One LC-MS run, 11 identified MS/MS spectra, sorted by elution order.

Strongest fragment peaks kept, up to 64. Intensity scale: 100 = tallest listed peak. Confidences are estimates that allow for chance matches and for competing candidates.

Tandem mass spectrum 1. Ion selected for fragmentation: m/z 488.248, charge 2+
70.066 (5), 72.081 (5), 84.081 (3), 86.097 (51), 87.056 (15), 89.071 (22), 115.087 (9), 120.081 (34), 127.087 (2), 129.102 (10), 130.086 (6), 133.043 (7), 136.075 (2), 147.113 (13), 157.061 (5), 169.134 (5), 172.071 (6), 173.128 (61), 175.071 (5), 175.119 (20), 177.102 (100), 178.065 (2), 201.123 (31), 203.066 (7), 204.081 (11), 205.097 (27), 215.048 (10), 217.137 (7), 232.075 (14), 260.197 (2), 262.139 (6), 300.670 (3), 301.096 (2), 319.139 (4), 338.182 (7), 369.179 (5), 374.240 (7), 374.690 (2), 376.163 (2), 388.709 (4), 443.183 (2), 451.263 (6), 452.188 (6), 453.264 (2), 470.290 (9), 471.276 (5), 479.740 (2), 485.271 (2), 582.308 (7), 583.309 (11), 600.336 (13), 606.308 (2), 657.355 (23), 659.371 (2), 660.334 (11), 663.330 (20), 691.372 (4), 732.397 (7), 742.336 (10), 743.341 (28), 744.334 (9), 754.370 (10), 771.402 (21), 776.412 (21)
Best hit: GFNGPENLK
Estimated confidence: 99%
Modifications: none
Fragment annotation: 177.102 -> a2, 86.097 -> Imm-L/I, 120.081 -> Imm-F, 205.097 -> b2, 657.355 -> y6, 771.402 -> y7, 87.056 -> Imm-N, 600.336 -> y5, 147.113 -> y1, 583.309 -> y5-NH3, 754.370 -> y7-NH3, 129.102 -> y1-H2O, 374.240 -> y3, 130.086 -> y1-NH3, 172.071 -> internal NG, 70.066 -> Imm-P, 319.139 -> b3, 84.081 -> Imm-K-NH3, 300.670 -> y5++, 479.740 -> parent-NH3++, 260.197 -> y2, 376.163 -> b4, 485.271 -> y4-H2O

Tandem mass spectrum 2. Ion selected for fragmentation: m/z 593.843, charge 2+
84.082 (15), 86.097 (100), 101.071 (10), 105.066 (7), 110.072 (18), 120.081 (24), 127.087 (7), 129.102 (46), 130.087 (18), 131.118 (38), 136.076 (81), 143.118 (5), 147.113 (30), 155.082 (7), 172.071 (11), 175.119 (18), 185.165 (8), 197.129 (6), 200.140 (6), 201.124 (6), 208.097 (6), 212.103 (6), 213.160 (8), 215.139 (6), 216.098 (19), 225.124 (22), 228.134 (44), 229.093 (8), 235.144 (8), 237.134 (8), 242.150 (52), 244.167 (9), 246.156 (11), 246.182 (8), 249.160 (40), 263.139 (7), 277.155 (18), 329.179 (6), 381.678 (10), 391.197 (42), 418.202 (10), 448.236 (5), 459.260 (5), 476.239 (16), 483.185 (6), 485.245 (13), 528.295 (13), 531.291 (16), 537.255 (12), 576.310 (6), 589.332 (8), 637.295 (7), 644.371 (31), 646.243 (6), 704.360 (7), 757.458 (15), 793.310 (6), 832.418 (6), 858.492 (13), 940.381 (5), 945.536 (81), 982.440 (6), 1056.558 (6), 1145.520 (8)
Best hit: LQSTILLNER
Estimated confidence: 99%
Modifications: none
Fragment annotation: 86.097 -> Imm-L/I, 945.536 -> y8, 242.150 -> b2, 644.371 -> y5, 225.124 -> b2-NH3, 175.119 -> y1, 531.291 -> y4, 757.458 -> y6, 528.295 -> y9-H2O++, 858.492 -> y7, 418.202 -> y3, 101.071 -> Imm-Q, 329.179 -> b3, 1056.558 -> y9-NH3

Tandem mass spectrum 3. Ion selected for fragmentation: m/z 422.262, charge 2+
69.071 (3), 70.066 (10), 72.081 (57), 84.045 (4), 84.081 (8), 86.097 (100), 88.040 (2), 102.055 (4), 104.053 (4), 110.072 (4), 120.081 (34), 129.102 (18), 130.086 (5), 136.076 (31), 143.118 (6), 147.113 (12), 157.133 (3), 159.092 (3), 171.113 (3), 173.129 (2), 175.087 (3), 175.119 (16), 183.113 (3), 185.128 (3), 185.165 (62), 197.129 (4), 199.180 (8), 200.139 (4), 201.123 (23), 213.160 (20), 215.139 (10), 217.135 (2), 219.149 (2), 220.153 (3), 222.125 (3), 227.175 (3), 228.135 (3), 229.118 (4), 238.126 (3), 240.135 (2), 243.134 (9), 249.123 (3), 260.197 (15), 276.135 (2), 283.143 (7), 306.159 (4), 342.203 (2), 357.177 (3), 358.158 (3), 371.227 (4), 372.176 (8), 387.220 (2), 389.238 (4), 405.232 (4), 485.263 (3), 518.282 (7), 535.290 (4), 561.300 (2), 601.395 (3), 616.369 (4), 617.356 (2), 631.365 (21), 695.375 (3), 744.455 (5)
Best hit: VLLEELK
Estimated confidence: 99%
Modifications: none
Fragment annotation: 86.097 -> Imm-L/I, 185.165 -> a2, 72.081 -> Imm-V, 631.365 -> y5, 213.160 -> b2, 129.102 -> y1-H2O, 260.197 -> y2, 147.113 -> y1, 215.139 -> internal LE-CO, 243.134 -> internal LE, 199.180 -> internal LL-CO, 372.176 -> internal LEE, 84.081 -> Imm-K-NH3, 518.282 -> y4, 130.086 -> y1-NH3, 744.455 -> y6, 389.238 -> y3, 102.055 -> Imm-E, 371.227 -> y3-H2O, 84.045 -> Imm-E-H2O, 227.175 -> internal LL, 485.263 -> internal LLEE

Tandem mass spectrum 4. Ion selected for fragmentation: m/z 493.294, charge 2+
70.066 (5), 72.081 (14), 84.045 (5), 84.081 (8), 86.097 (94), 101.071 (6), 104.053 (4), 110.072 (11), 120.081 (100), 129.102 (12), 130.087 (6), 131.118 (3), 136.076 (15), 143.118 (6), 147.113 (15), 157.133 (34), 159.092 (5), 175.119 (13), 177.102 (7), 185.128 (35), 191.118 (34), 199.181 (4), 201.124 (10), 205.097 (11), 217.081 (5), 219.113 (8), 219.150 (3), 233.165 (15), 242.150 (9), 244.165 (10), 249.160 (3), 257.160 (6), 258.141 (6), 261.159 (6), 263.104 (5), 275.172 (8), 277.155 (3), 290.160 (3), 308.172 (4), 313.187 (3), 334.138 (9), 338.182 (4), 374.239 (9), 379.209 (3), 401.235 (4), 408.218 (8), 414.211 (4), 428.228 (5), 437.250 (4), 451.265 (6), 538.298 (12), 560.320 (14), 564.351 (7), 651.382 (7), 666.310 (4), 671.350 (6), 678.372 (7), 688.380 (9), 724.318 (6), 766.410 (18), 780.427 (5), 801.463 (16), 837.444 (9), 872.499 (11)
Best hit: LALQWVQK
Estimated confidence: 99%
Modifications: none
Fragment annotation: 86.097 -> Imm-L/I, 185.128 -> b2, 157.133 -> a2, 801.463 -> y6, 147.113 -> y1, 560.320 -> y4, 72.081 -> Imm-V, 129.102 -> y1-H2O, 872.499 -> y7, 688.380 -> y5, 374.239 -> y3, 275.172 -> y2, 84.081 -> Imm-K-NH3, 257.160 -> y2-H2O, 258.141 -> y2-NH3, 671.350 -> y5-NH3, 130.087 -> y1-NH3, 101.071 -> Imm-Q, 159.092 -> Imm-W, 428.228 -> internal LQW, 84.045 -> Imm-Q-NH3, 414.211 -> internal QWV, 401.235 -> y6++, 313.187 -> internal ALQ

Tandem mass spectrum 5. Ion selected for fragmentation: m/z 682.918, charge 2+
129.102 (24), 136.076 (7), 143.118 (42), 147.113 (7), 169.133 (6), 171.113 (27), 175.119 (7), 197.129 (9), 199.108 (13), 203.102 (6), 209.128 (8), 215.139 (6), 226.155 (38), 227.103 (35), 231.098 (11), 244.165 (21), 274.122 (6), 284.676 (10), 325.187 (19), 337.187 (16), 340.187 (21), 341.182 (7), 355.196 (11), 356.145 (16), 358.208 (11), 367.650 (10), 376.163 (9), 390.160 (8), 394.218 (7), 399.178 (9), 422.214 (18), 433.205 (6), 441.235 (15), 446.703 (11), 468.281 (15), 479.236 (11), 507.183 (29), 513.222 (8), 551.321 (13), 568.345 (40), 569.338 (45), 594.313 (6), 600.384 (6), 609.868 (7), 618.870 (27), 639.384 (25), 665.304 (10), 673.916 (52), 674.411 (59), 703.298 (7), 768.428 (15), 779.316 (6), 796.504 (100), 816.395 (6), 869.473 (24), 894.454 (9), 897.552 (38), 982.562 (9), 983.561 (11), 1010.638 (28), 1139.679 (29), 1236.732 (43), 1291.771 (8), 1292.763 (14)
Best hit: KPELTPVAILAGR
Estimated confidence: 99%
Modifications: none
Fragment annotation: 796.504 -> y8, 673.916 -> parent-H2O++, 1236.732 -> y12, 143.118 -> internal VA-CO, 897.552 -> y9, 226.155 -> b2, 227.103 -> internal PE, 1139.679 -> y11, 1010.638 -> y10, 171.113 -> internal VA, 618.870 -> y12++, 340.187 -> internal PEL, 337.187 -> b3-H2O, 468.281 -> b4, 441.235 -> internal PELT, 199.108 -> internal TP, 551.321 -> b5-H2O, 355.196 -> b3, 197.129 -> internal PV, 209.128 -> b2-NH3, 175.119 -> y1, 609.868 -> y12-H2O++, 169.133 -> internal PV-CO, 215.139 -> internal LT, 600.384 -> y6

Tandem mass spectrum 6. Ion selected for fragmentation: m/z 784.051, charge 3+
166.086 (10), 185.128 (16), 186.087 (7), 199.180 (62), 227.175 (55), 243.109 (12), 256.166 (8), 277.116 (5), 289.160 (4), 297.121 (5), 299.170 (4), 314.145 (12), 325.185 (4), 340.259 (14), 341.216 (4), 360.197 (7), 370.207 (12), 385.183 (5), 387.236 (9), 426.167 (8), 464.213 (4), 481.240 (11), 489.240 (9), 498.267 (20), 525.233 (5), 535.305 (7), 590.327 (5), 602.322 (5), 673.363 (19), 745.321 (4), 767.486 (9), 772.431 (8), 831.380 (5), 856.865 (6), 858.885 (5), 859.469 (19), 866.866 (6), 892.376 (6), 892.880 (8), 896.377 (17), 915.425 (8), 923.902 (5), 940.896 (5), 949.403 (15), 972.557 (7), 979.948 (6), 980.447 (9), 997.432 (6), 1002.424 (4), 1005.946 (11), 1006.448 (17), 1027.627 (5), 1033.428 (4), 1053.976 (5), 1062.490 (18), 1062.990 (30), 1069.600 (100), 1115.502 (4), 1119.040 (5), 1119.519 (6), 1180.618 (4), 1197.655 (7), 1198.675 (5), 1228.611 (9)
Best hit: ILLLNAGYGHQHHPFQNDEF
Estimated confidence: 90%
Modifications: none
Fragment annotation: 199.180 -> a2, 227.175 -> b2, 1062.990 -> y18++ M+1, 1062.490 -> y18++, 1006.448 -> y17++ M+1, 896.377 -> y7, 949.403 -> y16++, 340.259 -> b3, 243.109 -> internal NAG, 1005.946 -> y17++, 166.086 -> y1, 892.880 -> y15++ M+1, 997.432 -> y17-NH3++, 856.865 -> y14++, 892.376 -> y15++, 1053.976 -> y18-NH3++, 940.896 -> y16-NH3++, 277.116 -> y2-H2O, 1033.428 -> y8, 341.216 -> internal LLN, 299.170 -> internal LNA

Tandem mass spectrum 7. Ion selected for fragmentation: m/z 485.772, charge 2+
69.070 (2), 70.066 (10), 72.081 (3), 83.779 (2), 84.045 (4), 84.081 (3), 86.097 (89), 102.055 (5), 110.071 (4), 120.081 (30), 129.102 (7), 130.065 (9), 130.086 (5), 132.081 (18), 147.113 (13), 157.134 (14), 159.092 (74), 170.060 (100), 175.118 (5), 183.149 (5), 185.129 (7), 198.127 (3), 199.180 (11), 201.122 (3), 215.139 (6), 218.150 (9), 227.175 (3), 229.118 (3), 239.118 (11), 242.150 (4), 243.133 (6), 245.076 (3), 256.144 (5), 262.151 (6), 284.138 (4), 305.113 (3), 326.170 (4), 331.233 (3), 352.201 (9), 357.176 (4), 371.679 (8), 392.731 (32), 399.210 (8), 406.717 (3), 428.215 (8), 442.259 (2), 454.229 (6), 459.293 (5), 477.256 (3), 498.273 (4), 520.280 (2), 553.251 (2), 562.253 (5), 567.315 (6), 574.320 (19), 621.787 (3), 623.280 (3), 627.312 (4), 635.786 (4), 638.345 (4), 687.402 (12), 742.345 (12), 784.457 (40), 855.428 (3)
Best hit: EIQVPAWK
Estimated confidence: 85%
Modifications: none
Fragment annotation: 86.097 -> Imm-L/I, 159.092 -> Imm-W, 147.113 -> y1, 70.066 -> Imm-P, 129.102 -> y1-H2O, 215.139 -> a2, 567.315 -> b5, 243.133 -> b2, 102.055 -> a1, 130.086 -> y1-NH3, 638.345 -> b6, 84.045 -> Imm-E-H2O, 477.256 -> parent-NH3++, 84.081 -> Imm-K-NH3, 72.081 -> Imm-V

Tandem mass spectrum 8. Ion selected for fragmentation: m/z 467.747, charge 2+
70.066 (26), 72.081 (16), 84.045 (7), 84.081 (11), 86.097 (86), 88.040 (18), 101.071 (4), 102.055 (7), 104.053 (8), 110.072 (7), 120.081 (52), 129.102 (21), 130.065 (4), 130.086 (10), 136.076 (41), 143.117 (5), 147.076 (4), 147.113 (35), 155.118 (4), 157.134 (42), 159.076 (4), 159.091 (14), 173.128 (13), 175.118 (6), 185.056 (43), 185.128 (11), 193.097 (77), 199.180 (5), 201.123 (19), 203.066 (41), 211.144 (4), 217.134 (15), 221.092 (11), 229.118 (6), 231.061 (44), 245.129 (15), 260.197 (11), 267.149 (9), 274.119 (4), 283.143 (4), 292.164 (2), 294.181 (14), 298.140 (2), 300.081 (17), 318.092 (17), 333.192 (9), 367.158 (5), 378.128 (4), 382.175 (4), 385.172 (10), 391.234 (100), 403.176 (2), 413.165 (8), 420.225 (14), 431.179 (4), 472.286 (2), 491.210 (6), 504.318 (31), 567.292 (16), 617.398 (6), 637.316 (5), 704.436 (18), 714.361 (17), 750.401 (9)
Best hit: DDSIIPFK
Estimated confidence: 99%
Modifications: none
Fragment annotation: 391.234 -> y3, 86.097 -> Imm-L/I, 120.081 -> Imm-F, 231.061 -> b2, 203.066 -> a2, 147.113 -> y1, 504.318 -> y4, 70.066 -> Imm-P, 129.102 -> y1-H2O, 201.123 -> internal SI, 88.040 -> a1, 704.436 -> y6, 300.081 -> b3-H2O, 318.092 -> b3, 217.134 -> internal PF-CO, 245.129 -> internal PF, 294.181 -> y2, 173.128 -> internal SI-CO, 84.081 -> Imm-K-NH3, 130.086 -> y1-NH3, 413.165 -> b4-H2O, 617.398 -> y5, 211.144 -> internal IP, 431.179 -> b4

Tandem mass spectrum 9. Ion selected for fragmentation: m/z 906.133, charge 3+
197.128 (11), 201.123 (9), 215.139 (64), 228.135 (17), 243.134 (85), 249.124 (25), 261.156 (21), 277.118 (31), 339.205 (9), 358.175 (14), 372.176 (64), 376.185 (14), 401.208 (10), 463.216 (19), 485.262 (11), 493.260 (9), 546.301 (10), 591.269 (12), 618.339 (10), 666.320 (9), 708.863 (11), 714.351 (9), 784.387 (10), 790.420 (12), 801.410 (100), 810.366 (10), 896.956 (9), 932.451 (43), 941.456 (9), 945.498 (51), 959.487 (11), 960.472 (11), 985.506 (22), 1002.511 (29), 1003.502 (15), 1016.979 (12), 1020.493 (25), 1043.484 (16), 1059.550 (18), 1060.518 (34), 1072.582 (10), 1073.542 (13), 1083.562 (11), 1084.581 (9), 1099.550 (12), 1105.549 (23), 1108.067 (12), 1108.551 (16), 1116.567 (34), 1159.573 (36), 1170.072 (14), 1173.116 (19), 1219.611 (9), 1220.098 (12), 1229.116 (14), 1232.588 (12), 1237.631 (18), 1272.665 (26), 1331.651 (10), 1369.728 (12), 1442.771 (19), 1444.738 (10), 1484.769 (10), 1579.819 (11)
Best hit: LEELNNNPNVHGIIVQMPLQSDNK
Estimated confidence: 99%
Modifications: none
Fragment annotation: 801.410 -> y7, 243.134 -> b2, 372.176 -> b3, 215.139 -> a2, 945.498 -> y17++, 932.451 -> y8, 1159.573 -> y10, 1060.518 -> y9, 1116.567 -> y20++, 1002.511 -> y18++, 1272.665 -> y11, 261.156 -> y2, 463.216 -> y4, 1173.116 -> y21++, 1442.771 -> y13, 1237.631 -> y22++, 1059.550 -> y19++, 228.135 -> internal LN, 1043.484 -> y9-NH3, 376.185 -> y3, 1229.116 -> y22-NH3++, 358.175 -> y3-H2O, 790.420 -> y14++, 591.269 -> y5, 1220.098 -> b22-NH3++, 1108.067 -> y20-NH3++, 485.262 -> b4, 1579.819 -> y14, 401.208 -> y7++, 1444.738 -> b13, 1331.651 -> b12, 618.339 -> internal PNVHGI, 810.366 -> b7-NH3, 784.387 -> y7-NH3, 1219.611 -> b22-H2O++, 714.351 -> b13-NH3++, 339.205 -> internal PLQ, 666.320 -> b12++

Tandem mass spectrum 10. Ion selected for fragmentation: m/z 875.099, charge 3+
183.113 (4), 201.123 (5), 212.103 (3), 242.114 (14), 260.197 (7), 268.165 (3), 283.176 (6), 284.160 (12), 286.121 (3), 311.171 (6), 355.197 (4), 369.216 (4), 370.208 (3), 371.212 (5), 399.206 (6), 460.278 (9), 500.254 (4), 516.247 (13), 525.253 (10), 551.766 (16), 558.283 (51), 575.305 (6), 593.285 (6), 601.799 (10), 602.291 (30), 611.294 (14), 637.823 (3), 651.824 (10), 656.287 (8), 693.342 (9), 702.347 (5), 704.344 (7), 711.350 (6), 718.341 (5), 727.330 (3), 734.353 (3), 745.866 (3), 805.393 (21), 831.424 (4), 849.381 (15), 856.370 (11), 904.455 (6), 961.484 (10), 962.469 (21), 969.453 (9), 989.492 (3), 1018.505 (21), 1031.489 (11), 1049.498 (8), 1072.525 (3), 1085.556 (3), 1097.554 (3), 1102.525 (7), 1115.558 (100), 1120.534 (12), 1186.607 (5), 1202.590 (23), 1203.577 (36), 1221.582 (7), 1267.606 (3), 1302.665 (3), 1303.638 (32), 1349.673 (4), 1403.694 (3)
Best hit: MPGITSFDLSATVTSPGGVTEDAEIK
Estimated confidence: 95%
Modifications: none
Fragment annotation: 1115.558 -> y11, 558.283 -> y11++, 1203.577 -> b12-H2O, 1303.638 -> y13, 1202.590 -> y12, 962.469 -> b9, 805.393 -> y7, 1018.505 -> y10, 849.381 -> b8, 242.114 -> internal SPG, 1120.534 -> b11, 1031.489 -> b10-H2O, 961.484 -> y9, 601.799 -> y12++, 693.342 -> y14-NH3++, 460.278 -> y4, 1049.498 -> b10, 1102.525 -> b11-H2O, 704.344 -> y6, 1221.582 -> b12, 260.197 -> y2, 575.305 -> y5, 904.455 -> y8, 593.285 -> y12-NH3++, 399.206 -> b4, 311.171 -> internal PGGV, 371.212 -> a4, 201.123 -> internal LS, 183.113 -> internal LS-H2O, 831.424 -> y25+++, 500.254 -> b5, 369.216 -> internal PGIT, 212.103 -> internal PGG, 1403.694 -> b14-H2O, 268.165 -> internal PGI, 734.353 -> b7, 1097.554 -> y11-H2O, 286.121 -> b3

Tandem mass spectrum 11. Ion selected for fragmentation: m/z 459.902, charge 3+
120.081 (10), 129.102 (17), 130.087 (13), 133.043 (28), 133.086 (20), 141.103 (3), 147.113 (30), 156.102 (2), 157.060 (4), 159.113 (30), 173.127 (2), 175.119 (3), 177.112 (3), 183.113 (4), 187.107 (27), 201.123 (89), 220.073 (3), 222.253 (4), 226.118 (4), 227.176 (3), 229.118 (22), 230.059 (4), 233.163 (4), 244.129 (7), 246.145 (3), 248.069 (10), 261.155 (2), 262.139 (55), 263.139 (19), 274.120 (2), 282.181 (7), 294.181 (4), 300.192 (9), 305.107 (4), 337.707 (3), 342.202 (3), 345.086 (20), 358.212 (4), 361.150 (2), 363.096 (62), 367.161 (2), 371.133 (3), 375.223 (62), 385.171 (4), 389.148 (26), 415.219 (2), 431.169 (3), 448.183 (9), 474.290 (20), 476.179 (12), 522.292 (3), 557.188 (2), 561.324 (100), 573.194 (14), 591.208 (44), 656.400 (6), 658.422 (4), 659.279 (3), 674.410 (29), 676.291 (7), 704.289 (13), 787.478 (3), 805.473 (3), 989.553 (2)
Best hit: DIC[Carbamidomethyl]SDILSVLDK
Estimated confidence: 99%
Modifications: carbamidomethylation on C3
Fragment annotation: 561.324 -> y5, 201.123 -> a2, 375.223 -> y3, 363.096 -> internal C[Carbamidomethyl]SD, 262.139 -> y2, 591.208 -> b5, 147.113 -> y1, 159.113 -> internal SV-CO, 674.410 -> y6, 133.043 -> Imm-C(cam), 187.107 -> internal SV, 389.148 -> b3, 229.118 -> b2, 345.086 -> internal C[Carbamidomethyl]SD-H2O, 474.290 -> y4, 129.102 -> y1-H2O, 573.194 -> b5-H2O, 130.087 -> y1-NH3, 704.289 -> b6, 476.179 -> b4, 248.069 -> internal C[Carbamidomethyl]S, 300.192 -> internal LSV, 448.183 -> a4, 244.129 -> y2-H2O, 282.181 -> internal LSV-H2O, 676.291 -> a6, 656.400 -> y6-H2O, 230.059 -> internal C[Carbamidomethyl]S-H2O, 220.073 -> internal C[Carbamidomethyl]S-CO, 337.707 -> y6++, 227.176 -> internal IL, 371.133 -> b3-H2O, 342.202 -> internal DIL, 274.120 -> internal IC[Carbamidomethyl], 989.553 -> y9, 415.219 -> internal SVLD, 361.150 -> a3

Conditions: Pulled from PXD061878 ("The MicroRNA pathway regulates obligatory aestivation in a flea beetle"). The sample comes from Psylliodes chrysocephalus. The protein sample was treated with trypsin for digestion. Acquired on Q Exactive with HCD.